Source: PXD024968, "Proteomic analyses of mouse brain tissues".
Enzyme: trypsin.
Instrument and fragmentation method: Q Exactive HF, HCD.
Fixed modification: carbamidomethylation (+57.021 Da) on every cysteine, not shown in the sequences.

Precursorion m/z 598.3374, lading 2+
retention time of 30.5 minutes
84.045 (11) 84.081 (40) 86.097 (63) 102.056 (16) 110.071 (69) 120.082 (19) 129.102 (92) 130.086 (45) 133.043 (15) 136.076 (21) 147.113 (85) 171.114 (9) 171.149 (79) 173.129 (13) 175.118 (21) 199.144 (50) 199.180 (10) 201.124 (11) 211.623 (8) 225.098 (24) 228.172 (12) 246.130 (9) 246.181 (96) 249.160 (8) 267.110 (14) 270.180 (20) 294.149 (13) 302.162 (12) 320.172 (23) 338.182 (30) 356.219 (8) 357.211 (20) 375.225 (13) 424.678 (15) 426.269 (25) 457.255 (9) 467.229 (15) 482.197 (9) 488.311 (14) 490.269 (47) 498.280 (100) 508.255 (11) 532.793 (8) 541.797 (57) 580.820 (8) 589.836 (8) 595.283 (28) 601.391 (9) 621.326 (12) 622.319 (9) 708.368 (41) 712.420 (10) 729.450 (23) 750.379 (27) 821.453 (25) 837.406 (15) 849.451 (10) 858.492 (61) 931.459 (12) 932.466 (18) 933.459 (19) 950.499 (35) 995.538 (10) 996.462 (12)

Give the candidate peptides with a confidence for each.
{"LSHEQLLEVK": "confident"}

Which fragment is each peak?
84.045,immonium E-H2O
84.081,immonium K-NH3
86.097,immonium L/I
102.056,immonium E
110.071,immonium H
129.102,y1-H2O
130.086,y1-NH3
147.113,y1
173.129,a2
201.124,b2
225.098,int. SH
228.172,y2-H2O
246.181,y2
267.110,int. HE
320.172,b3-H2O
338.182,b3
356.219,y6-H2O 2+
357.211,y3-H2O
375.225,y3
467.229,b4
482.197,int. SHEQ
488.311,y4
498.280,y8 2+
508.255,int. HEQL
532.793,y9-H2O 2+
541.797,y9 2+
595.283,b5
601.391,y5
708.368,b6
712.420,y6-NH3
729.450,y6
821.453,b7
858.492,y7
933.459,b8-NH3
950.499,b8

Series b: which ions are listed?
b2, b3, b4, b5, b6, b7 and b8.

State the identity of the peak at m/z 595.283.
The peak at m/z 595.283 is the ion b5, which here means the first 5 residues (LSHEQ), charge 1+.

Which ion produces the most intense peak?
m/z 498.280 = y8 2+; the last 8 residues (HEQLLEVK), charge 2+.